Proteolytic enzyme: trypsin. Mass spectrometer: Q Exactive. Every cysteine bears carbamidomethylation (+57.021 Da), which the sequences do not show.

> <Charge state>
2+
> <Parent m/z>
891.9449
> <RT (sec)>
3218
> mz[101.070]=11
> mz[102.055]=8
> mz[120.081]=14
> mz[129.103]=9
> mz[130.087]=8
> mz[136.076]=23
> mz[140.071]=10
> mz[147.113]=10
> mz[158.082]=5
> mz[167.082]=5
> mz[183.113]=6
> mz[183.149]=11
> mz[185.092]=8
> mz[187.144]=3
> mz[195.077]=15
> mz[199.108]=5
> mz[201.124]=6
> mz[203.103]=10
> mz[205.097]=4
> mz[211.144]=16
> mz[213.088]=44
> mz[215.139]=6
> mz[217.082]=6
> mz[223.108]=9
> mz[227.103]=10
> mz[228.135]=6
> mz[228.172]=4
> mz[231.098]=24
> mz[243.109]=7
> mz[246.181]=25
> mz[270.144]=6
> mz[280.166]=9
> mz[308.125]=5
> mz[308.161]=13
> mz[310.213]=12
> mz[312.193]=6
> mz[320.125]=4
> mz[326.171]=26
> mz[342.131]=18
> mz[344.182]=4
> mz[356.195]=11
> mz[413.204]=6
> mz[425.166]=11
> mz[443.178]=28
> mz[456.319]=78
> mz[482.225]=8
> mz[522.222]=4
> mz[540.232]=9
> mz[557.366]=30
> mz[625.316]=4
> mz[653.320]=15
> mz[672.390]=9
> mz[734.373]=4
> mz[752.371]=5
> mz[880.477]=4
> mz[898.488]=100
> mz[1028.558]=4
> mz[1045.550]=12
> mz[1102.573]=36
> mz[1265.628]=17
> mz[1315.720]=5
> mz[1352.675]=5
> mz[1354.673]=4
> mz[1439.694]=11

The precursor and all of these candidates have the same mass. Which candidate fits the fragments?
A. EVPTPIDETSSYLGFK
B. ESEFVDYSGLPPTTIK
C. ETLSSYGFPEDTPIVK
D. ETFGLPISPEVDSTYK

Answer: C, ETLSSYGFPEDTPIVK.

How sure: almost certain
Labelled peaks:
- 102.06: a1
- 120.08: imm(F)
- 129.10: y1-H2O
- 130.09: y1-NH3
- 136.08: imm(Y)
- 147.11: y1
- 183.11: internal LS-H2O
- 183.15: internal PI-CO
- 187.14: internal TL-CO
- 199.11: internal TP
- 201.12: internal LS
- 203.10: a2
- 205.10: internal GF
- 211.14: internal PI
- 213.09: b2-H2O
- 215.14: internal TL
- 217.08: internal DT
- 227.10: internal PE
- 228.17: y2-H2O
- 231.10: b2
- 246.18: y2
- 308.13: internal SYG
- 310.21: internal PIV
- 312.19: internal TPI
- 326.17: b3-H2O
- 342.13: internal PED
- 344.18: b3
- 413.20: b4-H2O
- 443.18: internal PEDT
- 456.32: y4
- 540.23: internal PEDTP
- 557.37: y5
- 672.39: y6
- 880.48: y8-H2O
- 898.49: y8
- 1045.55: y9
- 1102.57: y10
- 1265.63: y11
- 1352.68: y12
- 1439.69: y13